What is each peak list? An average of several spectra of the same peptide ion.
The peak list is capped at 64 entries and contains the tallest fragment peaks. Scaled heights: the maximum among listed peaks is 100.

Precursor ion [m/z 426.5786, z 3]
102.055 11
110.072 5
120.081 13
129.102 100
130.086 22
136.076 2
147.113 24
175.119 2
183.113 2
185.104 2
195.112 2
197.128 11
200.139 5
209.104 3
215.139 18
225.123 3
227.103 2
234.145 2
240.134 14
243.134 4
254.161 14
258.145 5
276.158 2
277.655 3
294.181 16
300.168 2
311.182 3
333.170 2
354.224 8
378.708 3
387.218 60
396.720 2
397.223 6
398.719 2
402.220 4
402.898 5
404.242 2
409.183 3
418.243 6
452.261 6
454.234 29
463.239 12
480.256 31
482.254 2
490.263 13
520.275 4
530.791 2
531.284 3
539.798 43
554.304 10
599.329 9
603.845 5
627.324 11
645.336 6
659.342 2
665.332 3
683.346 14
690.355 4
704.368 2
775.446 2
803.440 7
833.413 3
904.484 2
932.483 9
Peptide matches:
- AKVGDRYVLEK [0.99]
Modified residues: none | Elemental formula: C57H96N16O17 | Calculated monoisotopic mass: 1276.7139 Da | Protein's organism: Escherichia coli
Fragment matches: 102.06 immonium E | 129.10 y1-H2O | 130.09 y1-NH3 | 136.08 immonium Y | 147.11 y1 | 183.11 b2-NH3 | 200.14 b2 | 258.15 y2-H2O | 276.16 y2 | 402.90 y10^3 | 404.24 y6^2 | 490.26 y8^2 | 530.79 y9-H2O^2 | 531.28 y9-NH3^2 | 539.80 y9^2 | 603.85 y10^2 | 904.48 y7-H2O

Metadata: Sample from Escherichia coli. The experiment used HCD for fragmentation.